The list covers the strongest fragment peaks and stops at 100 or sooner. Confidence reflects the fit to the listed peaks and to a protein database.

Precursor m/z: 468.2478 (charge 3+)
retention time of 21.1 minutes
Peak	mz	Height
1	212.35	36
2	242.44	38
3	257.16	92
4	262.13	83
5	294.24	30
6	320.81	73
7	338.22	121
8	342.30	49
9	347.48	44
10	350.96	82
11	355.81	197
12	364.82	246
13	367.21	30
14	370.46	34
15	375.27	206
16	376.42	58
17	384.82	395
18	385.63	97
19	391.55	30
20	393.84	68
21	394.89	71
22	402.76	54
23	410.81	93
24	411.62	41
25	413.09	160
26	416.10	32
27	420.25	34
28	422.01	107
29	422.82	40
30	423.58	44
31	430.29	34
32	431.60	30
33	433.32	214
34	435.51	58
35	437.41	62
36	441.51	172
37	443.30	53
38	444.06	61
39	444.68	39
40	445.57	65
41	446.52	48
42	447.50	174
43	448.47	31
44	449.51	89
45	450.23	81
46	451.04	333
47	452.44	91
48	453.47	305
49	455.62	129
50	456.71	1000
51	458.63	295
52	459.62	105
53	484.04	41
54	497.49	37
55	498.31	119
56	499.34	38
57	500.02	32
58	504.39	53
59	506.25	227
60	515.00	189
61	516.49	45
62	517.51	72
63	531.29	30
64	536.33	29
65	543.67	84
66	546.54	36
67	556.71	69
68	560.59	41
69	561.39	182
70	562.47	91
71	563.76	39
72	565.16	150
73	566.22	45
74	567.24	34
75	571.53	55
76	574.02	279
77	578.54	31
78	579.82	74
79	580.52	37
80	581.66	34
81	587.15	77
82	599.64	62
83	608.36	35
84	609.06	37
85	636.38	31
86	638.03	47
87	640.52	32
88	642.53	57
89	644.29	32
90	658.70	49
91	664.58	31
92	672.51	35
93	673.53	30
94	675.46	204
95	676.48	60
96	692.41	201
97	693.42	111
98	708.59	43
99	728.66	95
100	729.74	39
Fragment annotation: [(262.13, "y2"), (375.27, "y3"), (504.39, "y4"), (561.39, "y5"), (675.46, "y6"), (338.22, "y6^2"), (453.47, "y8^2"), (574.02, "y10^2"), (257.16, "b2"), (498.31, "b4"), (364.82, "b6^2"), (422.01, "b7^2"), (450.23, "b8^2"), (515.00, "b9^2"), (376.42, "y3 iso1"), (499.34, "b4 iso1"), (562.47, "y5 iso1"), (676.48, "y6 iso1")]
Assignment: (cam)-AKLQTENGELSR
Certainty: tentative
Other contenders: AK(cam)LQTENGELSR - speculative
The doubt is over which residue is modified.
Observed mass: 1401.722 Da

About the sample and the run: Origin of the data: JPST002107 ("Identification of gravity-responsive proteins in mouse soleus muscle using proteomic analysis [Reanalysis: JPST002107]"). Source species: Mus musculus. Soleus muscle proteins, apparently split into soluble and insoluble fractions, tryptic digestion, LC-MS/MS data-dependent acquisition on LTQ Orbitrap Elite; Mascot search against UniProt, 1% FDR; label-free quantification in Progenesis. Proteins were proteolysed with trypsin. Run on LTQ Orbitrap Elite, fragmented with CID. Low-resolution MS/MS; allow 0.5 m/z on fragment masses.